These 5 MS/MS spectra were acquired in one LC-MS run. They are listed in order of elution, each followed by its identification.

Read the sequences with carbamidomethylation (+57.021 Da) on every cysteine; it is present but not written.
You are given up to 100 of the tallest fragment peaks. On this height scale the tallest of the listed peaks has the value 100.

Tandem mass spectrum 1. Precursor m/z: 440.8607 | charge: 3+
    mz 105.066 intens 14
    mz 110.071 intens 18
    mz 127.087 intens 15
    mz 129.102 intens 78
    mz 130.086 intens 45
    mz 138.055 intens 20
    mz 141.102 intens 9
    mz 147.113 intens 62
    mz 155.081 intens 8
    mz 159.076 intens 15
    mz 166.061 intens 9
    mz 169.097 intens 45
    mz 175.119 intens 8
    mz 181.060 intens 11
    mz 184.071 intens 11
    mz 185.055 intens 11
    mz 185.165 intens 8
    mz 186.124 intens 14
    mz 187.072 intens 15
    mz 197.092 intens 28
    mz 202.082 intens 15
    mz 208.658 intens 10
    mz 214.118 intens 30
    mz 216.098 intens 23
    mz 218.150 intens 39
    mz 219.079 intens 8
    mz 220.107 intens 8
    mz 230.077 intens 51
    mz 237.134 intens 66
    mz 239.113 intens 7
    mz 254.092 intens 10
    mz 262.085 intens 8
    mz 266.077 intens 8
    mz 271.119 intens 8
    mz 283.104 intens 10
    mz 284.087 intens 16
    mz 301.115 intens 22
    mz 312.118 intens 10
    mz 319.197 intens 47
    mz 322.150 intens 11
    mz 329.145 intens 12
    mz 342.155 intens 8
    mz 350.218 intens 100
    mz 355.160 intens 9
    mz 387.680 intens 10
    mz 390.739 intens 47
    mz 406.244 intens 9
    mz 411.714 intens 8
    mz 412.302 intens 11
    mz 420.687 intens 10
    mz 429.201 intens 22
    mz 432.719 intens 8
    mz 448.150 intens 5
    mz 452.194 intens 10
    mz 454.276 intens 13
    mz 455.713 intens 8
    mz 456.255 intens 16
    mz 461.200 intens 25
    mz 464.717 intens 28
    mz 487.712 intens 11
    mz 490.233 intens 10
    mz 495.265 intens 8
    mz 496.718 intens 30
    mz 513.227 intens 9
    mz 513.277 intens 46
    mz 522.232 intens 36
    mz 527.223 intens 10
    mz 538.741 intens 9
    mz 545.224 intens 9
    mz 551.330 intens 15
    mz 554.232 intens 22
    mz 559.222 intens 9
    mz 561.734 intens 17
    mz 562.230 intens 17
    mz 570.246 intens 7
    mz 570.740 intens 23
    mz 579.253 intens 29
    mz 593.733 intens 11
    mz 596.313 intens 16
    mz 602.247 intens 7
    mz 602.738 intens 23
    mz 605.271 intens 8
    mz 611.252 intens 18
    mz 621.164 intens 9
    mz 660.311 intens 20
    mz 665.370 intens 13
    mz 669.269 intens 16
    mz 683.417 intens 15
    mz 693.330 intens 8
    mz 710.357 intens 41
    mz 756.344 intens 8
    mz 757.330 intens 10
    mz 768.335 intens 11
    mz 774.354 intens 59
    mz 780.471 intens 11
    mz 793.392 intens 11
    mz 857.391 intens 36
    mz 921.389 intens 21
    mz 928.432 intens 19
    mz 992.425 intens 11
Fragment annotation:
129.102 → y1-H2O
147.113 → y1
774.354 → y7
319.197 → y3
513.277 → y5
130.086 → y1-NH3
710.357 → y7-CH4SO
218.150 → y2
857.391 → y8-CH4SO
522.232 → y10-CH4SO++
214.118 → b2
496.718 → y9++
579.253 → y11-CH4SO++
464.717 → y9-CH4SO++
197.092 → b2-NH3
461.200 → y8++
602.738 → y11-NH3++
429.201 → y8-CH4SO++
301.115 → internal NDA
554.232 → y10++
921.389 → y8
660.311 → y6
928.432 → y9-CH4SO
611.252 → y11++
110.071 → imm(H)
596.313 → y6-CH4SO
456.255 → y4
186.124 → a2
329.145 → b3
487.712 → y9-H2O++
992.425 → y9
322.150 → y6-NH3++
387.680 → y7++
757.330 → y7-NH3
312.118 → b3-NH3
452.194 → y8-H2O++
545.224 → y10-H2O++
495.265 → y5-H2O
756.344 → y7-H2O
602.247 → y11-H2O++
448.150 → internal NDAM(+15.99)
Candidate: VNDAM(+15.99)NM(+15.99)GHTAK (confidence 99%)
Calculated mass: 1319.5598 Da; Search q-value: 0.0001; From protein: Ubiquinone biosynthesis protein COQ9, mitochondrial (COQ9, O75208)

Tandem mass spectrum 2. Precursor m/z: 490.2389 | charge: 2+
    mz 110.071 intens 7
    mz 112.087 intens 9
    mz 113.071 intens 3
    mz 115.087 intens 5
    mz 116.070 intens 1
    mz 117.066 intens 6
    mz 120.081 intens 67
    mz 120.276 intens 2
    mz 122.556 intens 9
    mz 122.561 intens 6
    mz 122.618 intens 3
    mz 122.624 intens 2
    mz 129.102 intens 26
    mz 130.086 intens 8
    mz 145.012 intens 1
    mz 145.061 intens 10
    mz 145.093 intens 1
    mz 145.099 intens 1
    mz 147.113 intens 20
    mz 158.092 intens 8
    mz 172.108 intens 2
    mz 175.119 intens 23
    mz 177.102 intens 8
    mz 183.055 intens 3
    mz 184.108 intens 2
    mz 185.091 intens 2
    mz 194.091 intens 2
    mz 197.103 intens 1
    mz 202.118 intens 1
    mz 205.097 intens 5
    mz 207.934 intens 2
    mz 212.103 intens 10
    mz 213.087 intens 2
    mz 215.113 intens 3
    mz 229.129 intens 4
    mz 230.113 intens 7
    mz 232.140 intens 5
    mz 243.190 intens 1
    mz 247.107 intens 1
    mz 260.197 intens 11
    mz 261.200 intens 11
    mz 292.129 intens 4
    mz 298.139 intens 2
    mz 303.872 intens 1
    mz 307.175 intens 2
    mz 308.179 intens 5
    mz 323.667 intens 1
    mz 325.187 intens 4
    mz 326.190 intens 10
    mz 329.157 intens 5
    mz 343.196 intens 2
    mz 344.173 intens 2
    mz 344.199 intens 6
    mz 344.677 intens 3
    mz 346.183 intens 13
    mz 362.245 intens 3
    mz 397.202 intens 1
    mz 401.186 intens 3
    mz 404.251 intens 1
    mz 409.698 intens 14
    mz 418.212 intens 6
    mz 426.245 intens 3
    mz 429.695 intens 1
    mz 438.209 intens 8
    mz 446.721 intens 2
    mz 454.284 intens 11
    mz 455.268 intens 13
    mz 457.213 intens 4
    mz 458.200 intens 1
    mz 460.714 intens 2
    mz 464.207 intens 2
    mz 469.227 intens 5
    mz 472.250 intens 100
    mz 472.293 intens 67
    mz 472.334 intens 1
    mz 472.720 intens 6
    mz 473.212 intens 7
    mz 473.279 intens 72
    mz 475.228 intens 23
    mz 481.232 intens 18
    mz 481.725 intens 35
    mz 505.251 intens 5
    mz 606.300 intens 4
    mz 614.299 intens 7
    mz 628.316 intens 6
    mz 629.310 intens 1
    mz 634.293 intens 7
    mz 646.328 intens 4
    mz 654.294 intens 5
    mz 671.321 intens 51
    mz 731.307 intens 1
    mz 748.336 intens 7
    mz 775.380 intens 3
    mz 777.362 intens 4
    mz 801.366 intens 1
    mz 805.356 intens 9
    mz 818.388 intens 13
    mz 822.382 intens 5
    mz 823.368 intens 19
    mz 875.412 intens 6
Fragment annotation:
120.081 → imm(F)
671.321 → y6-NH3
481.725 → p-NH3++
175.119 → y1
475.228 → y4
481.232 → p-H2O++
409.698 → y7-NH3++
346.183 → y3
818.388 → y7-NH3
145.061 → b2
112.087 → imm(R-NH3)
805.356 → b8
158.092 → y1-NH3
438.209 → y8-NH3++
634.293 → b6
614.299 → y5-NH3
748.336 → b7
418.212 → y7++
117.066 → a2
875.412 → y8-NH3
232.140 → y2
505.251 → b5
329.157 → y3-NH3
292.129 → b3
777.362 → a8
606.300 → a6
457.213 → y4-H2O
344.677 → y6++
215.113 → y2-NH3
446.721 → y8++
731.307 → b7-NH3
458.200 → y4-NH3
Candidate: SGFGRENGR (confidence 99%)
Calculated mass: 978.4631 Da; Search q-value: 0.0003; From protein: 4-trimethylaminobutyraldehyde dehydrogenase (ALDH9A1, P49189)

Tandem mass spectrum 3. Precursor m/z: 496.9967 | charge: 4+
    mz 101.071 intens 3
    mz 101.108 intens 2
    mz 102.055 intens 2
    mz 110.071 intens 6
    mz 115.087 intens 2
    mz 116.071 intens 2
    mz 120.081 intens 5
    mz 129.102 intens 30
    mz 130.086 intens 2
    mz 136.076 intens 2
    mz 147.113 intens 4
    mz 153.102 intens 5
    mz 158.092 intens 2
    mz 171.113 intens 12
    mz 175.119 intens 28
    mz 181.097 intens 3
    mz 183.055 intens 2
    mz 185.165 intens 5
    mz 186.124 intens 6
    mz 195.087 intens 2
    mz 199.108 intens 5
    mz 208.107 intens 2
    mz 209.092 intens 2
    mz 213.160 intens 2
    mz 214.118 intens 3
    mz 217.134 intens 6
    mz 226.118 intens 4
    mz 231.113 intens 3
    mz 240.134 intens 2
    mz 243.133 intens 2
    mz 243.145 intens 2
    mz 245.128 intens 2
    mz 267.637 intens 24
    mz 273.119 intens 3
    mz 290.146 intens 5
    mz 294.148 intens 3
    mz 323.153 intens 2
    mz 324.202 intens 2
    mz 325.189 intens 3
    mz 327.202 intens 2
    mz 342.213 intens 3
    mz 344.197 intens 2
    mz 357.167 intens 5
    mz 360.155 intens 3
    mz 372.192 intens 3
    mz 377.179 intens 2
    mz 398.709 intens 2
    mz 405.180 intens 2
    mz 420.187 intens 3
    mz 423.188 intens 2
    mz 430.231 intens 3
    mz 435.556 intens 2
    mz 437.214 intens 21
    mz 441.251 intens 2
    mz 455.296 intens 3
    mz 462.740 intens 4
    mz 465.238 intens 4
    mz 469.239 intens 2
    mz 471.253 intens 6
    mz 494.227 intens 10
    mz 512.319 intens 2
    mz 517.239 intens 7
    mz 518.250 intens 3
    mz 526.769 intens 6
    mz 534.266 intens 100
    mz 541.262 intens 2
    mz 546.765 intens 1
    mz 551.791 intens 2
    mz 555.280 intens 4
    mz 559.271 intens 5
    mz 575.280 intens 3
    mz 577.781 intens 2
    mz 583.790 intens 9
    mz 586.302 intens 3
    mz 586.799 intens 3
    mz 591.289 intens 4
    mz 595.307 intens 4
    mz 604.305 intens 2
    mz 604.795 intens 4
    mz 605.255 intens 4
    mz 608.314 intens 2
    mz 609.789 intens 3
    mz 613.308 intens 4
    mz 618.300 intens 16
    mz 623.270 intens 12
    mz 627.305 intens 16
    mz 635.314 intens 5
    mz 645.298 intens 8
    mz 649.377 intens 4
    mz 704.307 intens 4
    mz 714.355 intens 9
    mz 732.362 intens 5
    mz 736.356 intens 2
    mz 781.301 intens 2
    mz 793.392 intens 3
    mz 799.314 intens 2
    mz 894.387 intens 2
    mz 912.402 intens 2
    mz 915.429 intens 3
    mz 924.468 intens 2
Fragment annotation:
534.266 → y4
175.119 → y1
267.637 → y4++
437.214 → y3
627.305 → b12++
171.113 → internal LG
714.355 → y6-H2O
583.790 → b11++
517.239 → y4-NH3
110.071 → imm(H)
186.124 → internal NV-CO
217.134 → b6+++
526.769 → b9++
120.081 → imm(F)
290.146 → y2
732.362 → y6
185.165 → internal VL-CO
635.314 → y5
199.108 → internal PT
649.377 → b6
462.740 → b8++
226.118 → b2-NH3
555.280 → b10++
575.280 → b11-NH3++
273.119 → y2-NH3
101.071 → imm(Q)
342.213 → b3
181.097 → internal PT-H2O
325.189 → b6++
214.118 → internal NV
915.429 → y9-H2O
455.296 → b4
360.155 → internal PFD
420.187 → y3-NH3
518.250 → b9-NH3++
245.128 → internal PF
158.092 → y1-NH3
243.145 → b2
924.468 → b8
398.709 → b7++
512.319 → b5
327.202 → internal NVL
213.160 → internal VL
324.202 → b3-H2O
195.087 → internal GH
101.108 → a1
546.765 → b10-NH3++
Candidate: KNVLGHM(+15.99)QQGGSPTPFDR (confidence 99%)
Calculated mass: 1983.9585 Da; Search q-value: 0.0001; From protein: ATP-dependent 6-phosphofructokinase, muscle type (PFKM, P08237)

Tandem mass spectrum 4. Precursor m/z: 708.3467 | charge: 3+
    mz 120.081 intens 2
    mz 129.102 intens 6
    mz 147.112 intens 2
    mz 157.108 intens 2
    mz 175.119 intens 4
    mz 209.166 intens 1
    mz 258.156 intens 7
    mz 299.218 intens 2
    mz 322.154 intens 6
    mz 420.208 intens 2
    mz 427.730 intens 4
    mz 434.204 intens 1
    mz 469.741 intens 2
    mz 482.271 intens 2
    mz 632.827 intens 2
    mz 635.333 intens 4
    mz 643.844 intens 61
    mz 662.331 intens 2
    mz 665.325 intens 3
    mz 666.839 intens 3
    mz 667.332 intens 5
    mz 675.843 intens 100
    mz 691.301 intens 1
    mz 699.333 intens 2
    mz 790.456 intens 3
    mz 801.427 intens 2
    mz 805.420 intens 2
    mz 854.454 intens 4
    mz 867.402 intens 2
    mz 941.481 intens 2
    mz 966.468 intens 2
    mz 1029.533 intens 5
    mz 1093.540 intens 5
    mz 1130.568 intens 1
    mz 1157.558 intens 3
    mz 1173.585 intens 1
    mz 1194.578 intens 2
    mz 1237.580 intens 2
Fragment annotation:
129.102 → y1-H2O
427.730 → y7++
854.454 → y7
1157.558 → y10
790.456 → y7-CH4SO
966.468 → b8
941.481 → y8
120.081 → imm(F)
867.402 → b7
147.112 → y1
434.204 → b7++
Candidate: SKDKCTFVTDSPM(+15.99)LNHVK (confidence 90%)
Calculated mass: 2122.0187 Da; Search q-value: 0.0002; From protein: Nebulette (NEBL, O76041)

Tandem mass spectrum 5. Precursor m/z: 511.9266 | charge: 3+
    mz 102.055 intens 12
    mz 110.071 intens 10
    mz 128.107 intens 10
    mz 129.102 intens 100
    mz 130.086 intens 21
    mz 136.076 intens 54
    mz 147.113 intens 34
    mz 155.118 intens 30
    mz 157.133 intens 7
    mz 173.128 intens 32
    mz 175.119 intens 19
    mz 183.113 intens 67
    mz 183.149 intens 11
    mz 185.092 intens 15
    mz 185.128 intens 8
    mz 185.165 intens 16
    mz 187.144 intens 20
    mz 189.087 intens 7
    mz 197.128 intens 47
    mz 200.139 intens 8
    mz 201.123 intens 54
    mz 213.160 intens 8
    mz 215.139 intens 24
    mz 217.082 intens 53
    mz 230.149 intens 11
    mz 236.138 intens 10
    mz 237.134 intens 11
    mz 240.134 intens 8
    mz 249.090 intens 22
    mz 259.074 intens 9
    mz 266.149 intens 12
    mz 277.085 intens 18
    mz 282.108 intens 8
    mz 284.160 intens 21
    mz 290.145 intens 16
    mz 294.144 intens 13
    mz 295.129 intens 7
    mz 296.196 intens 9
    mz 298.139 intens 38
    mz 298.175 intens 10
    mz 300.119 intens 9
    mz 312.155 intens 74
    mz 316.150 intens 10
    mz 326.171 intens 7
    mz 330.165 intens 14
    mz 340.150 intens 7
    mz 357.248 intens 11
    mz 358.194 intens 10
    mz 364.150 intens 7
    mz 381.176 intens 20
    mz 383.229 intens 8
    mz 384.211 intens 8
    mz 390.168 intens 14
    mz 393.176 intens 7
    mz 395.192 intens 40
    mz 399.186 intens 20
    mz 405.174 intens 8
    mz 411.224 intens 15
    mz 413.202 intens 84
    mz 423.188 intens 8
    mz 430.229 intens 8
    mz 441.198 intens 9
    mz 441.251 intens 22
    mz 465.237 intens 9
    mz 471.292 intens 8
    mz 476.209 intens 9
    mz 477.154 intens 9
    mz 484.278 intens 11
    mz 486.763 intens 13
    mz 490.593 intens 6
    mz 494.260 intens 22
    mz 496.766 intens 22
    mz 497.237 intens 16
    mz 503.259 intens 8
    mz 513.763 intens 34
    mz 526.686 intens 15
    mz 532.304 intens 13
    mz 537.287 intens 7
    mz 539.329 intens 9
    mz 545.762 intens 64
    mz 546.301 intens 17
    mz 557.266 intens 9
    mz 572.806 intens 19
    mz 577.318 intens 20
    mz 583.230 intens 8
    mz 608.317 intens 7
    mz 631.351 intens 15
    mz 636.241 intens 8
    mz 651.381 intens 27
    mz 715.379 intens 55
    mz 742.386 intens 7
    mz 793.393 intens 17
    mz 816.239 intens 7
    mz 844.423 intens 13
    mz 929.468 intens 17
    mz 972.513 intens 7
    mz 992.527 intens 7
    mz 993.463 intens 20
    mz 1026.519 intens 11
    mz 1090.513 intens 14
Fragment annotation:
129.102 → y1-H2O
715.379 → y6
147.113 → y1
651.381 → y6-CH4SO
249.090 → a2
130.086 → y1-NH3
572.806 → y10++
277.085 → b2
390.168 → b3
486.763 → y8++
844.423 → y7
102.055 → imm(E)
357.248 → y3
358.194 → y6++
259.074 → b2-H2O
471.292 → y4
326.171 → b3-CH4SO
972.513 → y8
537.287 → y9++
490.593 → p-CH4SO+++
Candidate: M(+15.99)EIATKEPM(+15.99)NPIK (confidence 90%)
Calculated mass: 1532.7579 Da; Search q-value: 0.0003; From protein: Inorganic pyrophosphatase 2, mitochondrial (PPA2, Q9H2U2)

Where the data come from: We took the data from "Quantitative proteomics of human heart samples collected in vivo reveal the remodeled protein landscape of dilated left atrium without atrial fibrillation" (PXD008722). The sample was taken from Homo sapiens. Sample conditions: material: right atrium biopsy; clinical group: mitral valve regurgitation; fraction: 10. Digest: trypsin. Precursors were fragmented using HCD; instrument: Q Exactive.